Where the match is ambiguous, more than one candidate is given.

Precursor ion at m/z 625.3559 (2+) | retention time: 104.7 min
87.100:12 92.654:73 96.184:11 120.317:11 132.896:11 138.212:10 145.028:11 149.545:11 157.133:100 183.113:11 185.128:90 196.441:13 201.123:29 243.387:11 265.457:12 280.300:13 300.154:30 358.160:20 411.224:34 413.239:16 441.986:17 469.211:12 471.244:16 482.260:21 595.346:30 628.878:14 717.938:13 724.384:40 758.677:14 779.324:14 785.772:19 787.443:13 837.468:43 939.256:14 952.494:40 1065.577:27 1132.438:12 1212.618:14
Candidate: LALDIEIATYK
Probability: 99%
Modified residues: none
Monoisotopic mass: 1248.6966 Da
Bond coverage: 7 of 10
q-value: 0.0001
Protein: Keratin 5 (LOC115584555, A0A671UA90)
Protein positions: 449-459
Taxon: Sparus aurata
Measured neutral mass: 1248.697 Da
What each peak is:
a2+ 157.13
b2+ 185.13
internal-ALD 300.15
internal-DIE 358.16
y3+ 411.22
b4+ 413.24
internal-LDIE 471.24
y4+ 482.26
y5+ 595.35
y6+ 724.38
y7+ 837.47
y8+ 952.49
y9+ 1065.58

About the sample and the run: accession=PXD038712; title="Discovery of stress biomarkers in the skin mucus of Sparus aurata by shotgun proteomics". The specimen is from Sparus aurata. Sample conditions: material: skin mucus; treatment: hypoxia. Digestion: trypsin. Measurements were performed with Q Exactive as the instrument.